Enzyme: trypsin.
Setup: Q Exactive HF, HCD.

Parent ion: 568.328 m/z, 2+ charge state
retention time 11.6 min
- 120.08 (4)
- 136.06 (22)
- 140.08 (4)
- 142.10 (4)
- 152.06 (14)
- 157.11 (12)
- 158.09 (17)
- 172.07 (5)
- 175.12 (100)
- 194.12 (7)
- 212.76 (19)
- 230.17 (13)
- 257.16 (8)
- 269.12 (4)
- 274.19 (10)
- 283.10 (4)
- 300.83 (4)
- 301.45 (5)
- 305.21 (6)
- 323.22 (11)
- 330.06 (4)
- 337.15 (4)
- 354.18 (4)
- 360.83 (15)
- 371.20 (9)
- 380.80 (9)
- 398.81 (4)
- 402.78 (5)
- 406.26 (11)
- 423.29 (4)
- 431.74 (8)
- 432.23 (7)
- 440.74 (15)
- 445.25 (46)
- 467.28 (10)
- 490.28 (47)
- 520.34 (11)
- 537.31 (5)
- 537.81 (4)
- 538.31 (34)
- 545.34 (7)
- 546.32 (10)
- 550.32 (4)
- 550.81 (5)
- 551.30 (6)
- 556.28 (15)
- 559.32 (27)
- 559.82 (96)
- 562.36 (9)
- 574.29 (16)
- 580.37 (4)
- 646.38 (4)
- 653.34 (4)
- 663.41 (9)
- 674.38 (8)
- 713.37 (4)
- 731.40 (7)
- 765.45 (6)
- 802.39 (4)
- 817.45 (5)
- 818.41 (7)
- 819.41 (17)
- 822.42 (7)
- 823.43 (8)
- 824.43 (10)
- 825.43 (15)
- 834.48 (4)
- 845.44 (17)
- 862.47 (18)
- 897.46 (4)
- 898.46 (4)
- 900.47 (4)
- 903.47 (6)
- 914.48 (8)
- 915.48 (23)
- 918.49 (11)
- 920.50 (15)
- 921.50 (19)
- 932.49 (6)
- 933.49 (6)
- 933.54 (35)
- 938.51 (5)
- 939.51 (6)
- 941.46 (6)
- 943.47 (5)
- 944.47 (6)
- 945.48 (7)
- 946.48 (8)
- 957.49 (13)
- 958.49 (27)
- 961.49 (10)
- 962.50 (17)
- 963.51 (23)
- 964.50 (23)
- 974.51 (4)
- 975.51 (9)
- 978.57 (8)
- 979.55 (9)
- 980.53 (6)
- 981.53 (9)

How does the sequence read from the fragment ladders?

The precursor at m/z 568.328 with charge 2+ has a neutral mass of 1134.641 Da.

From a start of water plus a proton (19.018), the y ions read from the C-terminal end:
y1 175.12: +156.10 = R
y2 274.19: +99.07 = V
y4 445.25: +171.06 = perhaps G + N (order unknown)
y5 574.29: +129.04 = E
End of the y ladder to MH+: 561.36 = perhaps R + T, after taking off the terminal +304.21 (order unknown)

For the b series, read from the N-terminus and start from a proton (1.007):
b1 406.26: +405.25 = T with the terminal +304.21
b2 562.36: +156.10 = R
b 862.47: +300.11 = perhaps H + Y, or N + W (order unknown)
Last b ion to MH+ minus water: 255.17 = perhaps R + V (order unknown)

So far the sequence reads (tmtpro)-TRE<171.06>VR, with masses in place of the unread parts.

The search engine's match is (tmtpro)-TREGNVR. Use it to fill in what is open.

Gap 171.06 -> GN (171.064)
Calculated mass 1134.643 Da; observed 1134.641 Da.

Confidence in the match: 95%
Marked peaks: y1 at 175.12, parent-NH3^2 at 559.82, y4 at 445.25, parent-H2O^2 at 559.32, b5 at 862.47, b5-NH3 at 845.44, y1-NH3 at 158.09, y5 at 574.29, y5-H2O at 556.28, y1-H2O at 157.11, b1 at 406.26, y2 at 274.19, y3-NH3 at 371.20, b2 at 562.36, a3 at 663.41, b5^2 at 431.74, b3-NH3 at 674.38, y2-NH3 at 257.16, b4-NH3 at 731.40, b2-NH3 at 545.34, tag ion at 305.21, a5 at 834.48, y6-NH3 at 713.37